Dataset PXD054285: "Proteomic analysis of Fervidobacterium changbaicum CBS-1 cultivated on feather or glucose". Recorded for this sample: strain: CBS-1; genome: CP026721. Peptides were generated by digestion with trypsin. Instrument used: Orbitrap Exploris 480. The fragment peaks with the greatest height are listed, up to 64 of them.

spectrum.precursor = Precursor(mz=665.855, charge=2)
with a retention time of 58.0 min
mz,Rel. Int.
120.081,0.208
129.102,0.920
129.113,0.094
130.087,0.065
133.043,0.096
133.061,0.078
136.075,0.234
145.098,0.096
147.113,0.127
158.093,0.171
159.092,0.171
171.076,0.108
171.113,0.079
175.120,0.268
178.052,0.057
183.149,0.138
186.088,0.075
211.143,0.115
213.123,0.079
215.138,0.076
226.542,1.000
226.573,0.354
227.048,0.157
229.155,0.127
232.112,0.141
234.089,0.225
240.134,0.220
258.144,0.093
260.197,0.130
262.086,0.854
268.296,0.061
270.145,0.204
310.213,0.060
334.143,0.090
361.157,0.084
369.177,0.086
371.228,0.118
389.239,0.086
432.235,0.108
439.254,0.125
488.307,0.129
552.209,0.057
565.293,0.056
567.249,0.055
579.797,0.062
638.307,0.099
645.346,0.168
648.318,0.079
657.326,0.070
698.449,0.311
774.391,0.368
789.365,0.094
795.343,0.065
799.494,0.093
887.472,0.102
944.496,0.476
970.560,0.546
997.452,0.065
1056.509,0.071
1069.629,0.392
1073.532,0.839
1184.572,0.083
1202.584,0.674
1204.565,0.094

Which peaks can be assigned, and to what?
129.102	y1-H2O
130.087	y1-NH3
133.043	C(cam) immonium
147.113	y1
234.089	a2
260.197	y2
262.086	b2
310.213	int(PLV)
361.157	b3
371.228	y3-H2O
389.239	y3
439.254	int(PLVE)
488.307	y4
698.449	y6
799.494	y7
970.560	y9
1069.629	y10

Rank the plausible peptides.
TC(cam)VGNTPLVELK - firm

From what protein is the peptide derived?
PLP-dependent lyase/thiolase (CBS1_07520, A0ABX5QSW5), residues 59 to 70.